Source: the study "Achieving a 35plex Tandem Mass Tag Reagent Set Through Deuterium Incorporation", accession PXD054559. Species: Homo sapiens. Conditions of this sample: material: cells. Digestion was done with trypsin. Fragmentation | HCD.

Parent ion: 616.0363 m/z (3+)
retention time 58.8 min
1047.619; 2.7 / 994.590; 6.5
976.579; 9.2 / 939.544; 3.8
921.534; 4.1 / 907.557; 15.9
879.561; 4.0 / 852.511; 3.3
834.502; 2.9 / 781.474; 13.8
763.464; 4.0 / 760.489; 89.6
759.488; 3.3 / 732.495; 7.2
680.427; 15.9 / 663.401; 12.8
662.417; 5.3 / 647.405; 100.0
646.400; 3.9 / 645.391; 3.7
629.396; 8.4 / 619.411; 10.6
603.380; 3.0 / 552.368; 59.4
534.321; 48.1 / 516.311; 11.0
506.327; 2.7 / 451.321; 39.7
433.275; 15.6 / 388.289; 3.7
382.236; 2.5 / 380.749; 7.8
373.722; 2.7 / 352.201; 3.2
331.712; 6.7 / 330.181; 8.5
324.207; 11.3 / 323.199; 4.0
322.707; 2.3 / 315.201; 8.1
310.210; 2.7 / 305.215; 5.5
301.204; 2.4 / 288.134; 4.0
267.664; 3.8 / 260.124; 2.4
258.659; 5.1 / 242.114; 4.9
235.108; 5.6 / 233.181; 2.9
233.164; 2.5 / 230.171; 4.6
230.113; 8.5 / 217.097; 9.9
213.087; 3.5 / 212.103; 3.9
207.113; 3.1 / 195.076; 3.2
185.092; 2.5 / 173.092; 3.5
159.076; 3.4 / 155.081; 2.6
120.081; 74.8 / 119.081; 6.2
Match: [+304.2071]-QTLLFSATQTK[+304.2071] (confidence 99%)
Molecular formula: C71[13C]14H142N16[15N]4O24
Precursor error: +0.7 ppm
Matched intensity: 85%
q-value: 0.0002
Species: Homo sapiens
Ion assignments:
1047.619; 2.7 b7-H2O / 994.590; 6.5 b6
976.579; 9.2 b6-H2O / 939.544; 3.8 y6
921.534; 4.1 y6-H2O / 907.557; 15.9 b5
879.561; 4.0 a5 / 852.511; 3.3 y5
834.502; 2.9 y5-H2O / 781.474; 13.8 y4
763.464; 4.0 y4-H2O / 760.489; 89.6 b4
759.488; 3.3 unknown / 732.495; 7.2 a4
680.427; 15.9 y3 / 663.401; 12.8 y3-NH3
662.417; 5.3 y3-H2O / 647.405; 100.0 b3
646.400; 3.9 unknown / 645.391; 3.7 unknown
629.396; 8.4 b3-H2O / 619.411; 10.6 a3
603.380; 3.0 unknown / 552.368; 59.4 y2
534.321; 48.1 b2 / 516.311; 11.0 b2-H2O
506.327; 2.7 a2 / 451.321; 39.7 y1
433.275; 15.6 b1 / 388.289; 3.7 unknown
382.236; 2.5 y4-H2O(2+) / 380.749; 7.8 unknown
373.722; 2.7 unknown / 352.201; 3.2 unknown
331.712; 6.7 y3-H2O(2+) / 330.181; 8.5 unknown
324.207; 11.3 unknown / 323.199; 4.0 unknown
322.707; 2.3 unknown / 315.201; 8.1 unknown
310.210; 2.7 unknown / 305.215; 5.5 tag ion
301.204; 2.4 unknown / 288.134; 4.0 unknown
267.664; 3.8 unknown / 260.124; 2.4 int. SAT
258.659; 5.1 unknown / 242.114; 4.9 int. SAT-H2O
235.108; 5.6 int. FS / 233.181; 2.9 unknown
233.164; 2.5 unknown / 230.171; 4.6 unknown
230.113; 8.5 int. TQ / 217.097; 9.9 int. FS-H2O
213.087; 3.5 unknown / 212.103; 3.9 int. TQ-H2O
207.113; 3.1 int. FS-CO / 195.076; 3.2 unknown
185.092; 2.5 unknown / 173.092; 3.5 int. AT
159.076; 3.4 int. SA / 155.081; 2.6 int. AT-H2O
120.081; 74.8 immonium F / 119.081; 6.2 unknown